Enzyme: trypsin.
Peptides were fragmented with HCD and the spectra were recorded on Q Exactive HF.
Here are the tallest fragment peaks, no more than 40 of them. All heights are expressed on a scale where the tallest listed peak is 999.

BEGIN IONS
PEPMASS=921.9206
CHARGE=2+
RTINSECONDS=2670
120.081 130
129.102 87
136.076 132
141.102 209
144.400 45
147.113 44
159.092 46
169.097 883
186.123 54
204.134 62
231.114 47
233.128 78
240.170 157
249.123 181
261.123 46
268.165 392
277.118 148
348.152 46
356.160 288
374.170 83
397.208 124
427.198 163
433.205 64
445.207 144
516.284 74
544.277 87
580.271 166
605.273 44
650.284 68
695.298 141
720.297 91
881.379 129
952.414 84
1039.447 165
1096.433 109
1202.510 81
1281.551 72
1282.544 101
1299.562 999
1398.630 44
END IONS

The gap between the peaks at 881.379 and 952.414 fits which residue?
The interval measures 71.035 and matches alanine (A), residue mass 71.037.

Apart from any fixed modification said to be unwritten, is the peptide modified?
No.

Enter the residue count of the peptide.
The peptide has 16 residues.

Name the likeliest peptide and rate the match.
EFPAVPYSAWDFNDGK (0.99)

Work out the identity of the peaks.
Imm-F = 120.081, y1-18 = 129.102, Imm-Y = 136.076, PA-28 internal = 141.102, y1 = 147.113, Imm-W = 159.092, PA internal = 169.097, y2-18 = 186.123, y2 = 204.134, PY-28 internal = 233.128, a2 = 249.123, PY internal = 261.123, PAV internal = 268.165, b2 = 277.118, b3-18 = 356.160, b3 = 374.170, b4-18 = 427.198, y4 = 433.205, b4 = 445.207, a5 = 516.284, b5 = 544.277, y5 = 580.271, PYSAW internal = 605.273, y11^2+ = 650.284, y6 = 695.298, PYSAWD internal = 720.297, y7 = 881.379, y8 = 952.414, y9 = 1039.447, y10 = 1202.510, y11-18 = 1281.551, y11-17 = 1282.544, y11 = 1299.562, y12 = 1398.630

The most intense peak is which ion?
Identity of m/z 1299.562: y11 - the last 11 residues (PYSAWDFNDGK), charge 1+.

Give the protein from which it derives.
Pancreatic alpha-amylase (AMY2, P00690), residues 140 to 155 (shared; other genes: 20).

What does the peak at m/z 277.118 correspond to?
Peak m/z 277.118 -> b2: the first 2 residues (EF), charge 1+.